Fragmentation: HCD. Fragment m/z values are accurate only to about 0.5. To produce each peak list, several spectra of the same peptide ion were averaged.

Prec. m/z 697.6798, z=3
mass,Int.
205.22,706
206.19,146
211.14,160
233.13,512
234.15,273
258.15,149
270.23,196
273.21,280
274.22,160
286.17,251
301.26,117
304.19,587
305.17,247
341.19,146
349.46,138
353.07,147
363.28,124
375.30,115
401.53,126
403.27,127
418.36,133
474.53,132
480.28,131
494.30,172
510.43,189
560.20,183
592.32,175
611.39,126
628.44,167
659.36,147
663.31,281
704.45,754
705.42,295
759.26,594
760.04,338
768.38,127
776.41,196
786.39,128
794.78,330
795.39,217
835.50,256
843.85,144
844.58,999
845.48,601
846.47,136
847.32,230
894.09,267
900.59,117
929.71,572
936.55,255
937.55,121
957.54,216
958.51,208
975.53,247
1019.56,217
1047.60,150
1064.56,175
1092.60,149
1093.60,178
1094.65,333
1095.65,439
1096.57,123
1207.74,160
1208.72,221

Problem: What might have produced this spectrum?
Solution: VWENVSALQQTMPLMSEK (confident, 99%)

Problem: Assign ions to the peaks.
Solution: a2 or y2-H2O 258.15, b2 286.17, y5^2 304.19, y3 363.28, y7^2 418.36, y4 494.30, b5-NH3 611.39, b5 628.44, y6 704.45, y6+i 705.42, b7-H2O 768.38, b7 786.39, y7 835.50, y8 936.55, y8+i 937.55, y9 1064.56

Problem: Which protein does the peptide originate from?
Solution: Protease 3 (ptrA, P05458), residues 943 to 960.